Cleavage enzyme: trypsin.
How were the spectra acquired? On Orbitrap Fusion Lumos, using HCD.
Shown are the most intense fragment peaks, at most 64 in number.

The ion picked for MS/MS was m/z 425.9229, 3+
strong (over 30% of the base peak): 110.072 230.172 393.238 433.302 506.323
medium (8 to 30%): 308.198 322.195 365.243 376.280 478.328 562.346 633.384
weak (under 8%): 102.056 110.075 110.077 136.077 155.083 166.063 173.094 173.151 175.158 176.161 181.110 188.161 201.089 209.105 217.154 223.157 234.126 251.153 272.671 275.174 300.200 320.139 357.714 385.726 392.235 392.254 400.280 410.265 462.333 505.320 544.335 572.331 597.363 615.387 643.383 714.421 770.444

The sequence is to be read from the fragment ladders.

The precursor is at m/z 425.9229, its charge is 3+, and its neutral mass is 1274.747 Da.

y ladder, read from the C-terminal end, beginning with water plus a proton (19.018):
y1 376.280: +357.262 = K(+229.16)
y2 433.302: +57.022 = G
y3 562.346: +129.044 = E
y4 633.384: +71.038 = A
y5 770.444: +137.060 = H
From the end of the y ladder to the whole peptide (MH+): 505.31 = perhaps L/I + Y, after taking off the terminal +229.16 (order unknown)

b series, read from the N-terminus, beginning at a proton (1.007):
b1 393.238: +392.231 = Y with the terminal +229.16
b2 506.323: +113.085 = L/I
b3 643.383: +137.060 = H
b4 714.421: +71.038 = A
Gap between the last b ion and the whole peptide (MH+, less water): 543.32 = perhaps K(+229.16) + W (order unknown)

Assigned peptide (+229.16)-YLHAEGK(+229.16), theoretical mass 1274.739 Da. The mass differences alone cannot distinguish L from I.

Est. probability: 99%
Annotation: imm E at 102.056, imm H at 110.072, imm Y at 136.077, int. AE-CO at 173.094, int. HA-CO at 181.110, int. AE at 201.089, int. HA at 209.105, y2²⁺ at 217.154, int. LH-CO at 223.157, cleaved tag at 230.172, int. LH at 251.153, y3-H2O²⁺ at 272.671, b3²⁺ at 322.195, b4²⁺ at 357.714, a1 at 365.243, y1 at 376.280, y5²⁺ at 385.726, b1 at 393.238, y2 at 433.302, a2 at 478.328, b2 at 506.323, y3-H2O at 544.335, y3 at 562.346, a3 at 615.387, y4 at 633.384, b3 at 643.383, b4 at 714.421, y5 at 770.444